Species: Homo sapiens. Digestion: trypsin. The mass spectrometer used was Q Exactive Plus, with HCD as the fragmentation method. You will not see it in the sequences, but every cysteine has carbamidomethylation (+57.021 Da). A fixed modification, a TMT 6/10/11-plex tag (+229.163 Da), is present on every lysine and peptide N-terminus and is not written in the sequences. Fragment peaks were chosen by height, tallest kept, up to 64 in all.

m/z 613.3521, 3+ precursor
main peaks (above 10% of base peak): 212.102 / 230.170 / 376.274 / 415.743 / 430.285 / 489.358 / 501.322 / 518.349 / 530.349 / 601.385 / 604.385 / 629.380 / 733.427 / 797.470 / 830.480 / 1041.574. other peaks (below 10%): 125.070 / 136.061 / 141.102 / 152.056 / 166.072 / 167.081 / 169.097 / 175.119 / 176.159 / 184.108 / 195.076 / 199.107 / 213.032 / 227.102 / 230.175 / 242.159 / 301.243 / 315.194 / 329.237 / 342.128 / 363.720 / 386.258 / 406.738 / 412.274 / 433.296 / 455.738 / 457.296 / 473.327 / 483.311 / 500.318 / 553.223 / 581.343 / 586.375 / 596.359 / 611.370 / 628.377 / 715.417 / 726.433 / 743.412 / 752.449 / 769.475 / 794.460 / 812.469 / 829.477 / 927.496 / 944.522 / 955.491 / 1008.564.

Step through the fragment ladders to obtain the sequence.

Precursor m/z 613.3521, charge 3+, neutral mass 1837.034 Da.

y ions in order from the C-terminus, measured from water plus a proton (19.018):
y1 376.274: +357.256 = K(+229.16)
y2 489.358: +113.084 = L/I
y3 604.385: +115.027 = D
y4 733.427: +129.042 = E
y5 830.480: +97.053 = P
y6 944.522: +114.042 = N
y7 1041.574: +97.052 = P
End of the y ladder to MH+: 796.47 = a stretch that the mass alone does not identify

Series: b; read from: N-terminus; start: a proton (1.007):
b1 329.237: +328.230 = V with the terminal +229.16
b2 430.285: +101.048 = T
b3 501.322: +71.037 = A
b4 629.380: +128.058 = Q
b5 726.433: +97.053 = P
b6 797.470: +71.037 = A
b8 1008.564: +211.094 = a gap (could be N + P, in either order)

With a calculated mass of 1837.035 Da, VTAQPAPNPEDLK is the matched peptide. The masses do not tell L from I, so that choice is not read from the ladders.

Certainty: very strong, 99%
Interpreted peaks: internal-PA-CO 141.102 | internal-PA 169.097 | internal-PN-CO 184.108 | internal-PE-CO 199.107 | internal-PN 212.102 | internal-PE 227.102 | intact tag 230.170 | a_1+ 301.243 | b_1+ 329.237 | internal-PED 342.128 | y_1+ 376.274 | y_5-H2O++ 406.738 | b_2-H2O+ 412.274 | y_5++ 415.743 | b_2+ 430.285 | a_3+ 473.327 | b_3-H2O+ 483.311 | y_2+ 489.358 | b_3+ 501.322 | internal-PNPED 553.223 | y_3-H2O+ 586.375 | a_4+ 601.385 | y_3+ 604.385 | b_4-H2O+ 611.370 | b_4+ 629.380 | y_4-H2O+ 715.417 | b_5+ 726.433 | y_4+ 733.427 | a_6+ 769.475 | b_6+ 797.470 | y_5-H2O+ 812.469 | y_5+ 830.480 | y_6-NH3+ 927.496 | y_6+ 944.522 | b_8+ 1008.564 | y_7+ 1041.574